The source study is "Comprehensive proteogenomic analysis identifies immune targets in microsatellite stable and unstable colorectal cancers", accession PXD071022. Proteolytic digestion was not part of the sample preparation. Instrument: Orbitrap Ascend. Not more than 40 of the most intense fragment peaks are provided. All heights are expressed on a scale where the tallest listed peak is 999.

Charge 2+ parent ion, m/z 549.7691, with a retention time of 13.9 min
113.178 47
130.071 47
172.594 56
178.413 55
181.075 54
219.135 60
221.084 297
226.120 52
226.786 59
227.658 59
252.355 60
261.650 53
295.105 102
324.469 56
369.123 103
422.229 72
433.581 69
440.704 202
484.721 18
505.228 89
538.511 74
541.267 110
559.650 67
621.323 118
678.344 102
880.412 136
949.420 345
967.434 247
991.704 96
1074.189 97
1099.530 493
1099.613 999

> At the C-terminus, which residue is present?
Residue: leucine or isoleucine (L/I).

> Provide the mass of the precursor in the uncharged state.
Neutral mass: 1097.524 Da; formula: (m/z − 1.00728) × 2.

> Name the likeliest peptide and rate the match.
RQHQAGSDSL, 99%

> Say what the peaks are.
b9-H2O+: 949.42
b9+: 967.43
b8++: 440.70
b8+: 880.41
b5+: 621.32
b6+: 678.34
b3+: 422.23
y2+: 219.14

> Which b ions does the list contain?
b3, b5, b6, b8 and b9.

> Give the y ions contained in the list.
y2.

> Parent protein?
CCR4-NOT transcription complex subunit 8 (CNOT8, Q9UFF9), residues 223 to 232.

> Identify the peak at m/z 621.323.
The ion b5+ gives the peak at m/z 621.323; it corresponds to the first 5 residues (RQHQA), charge 1+.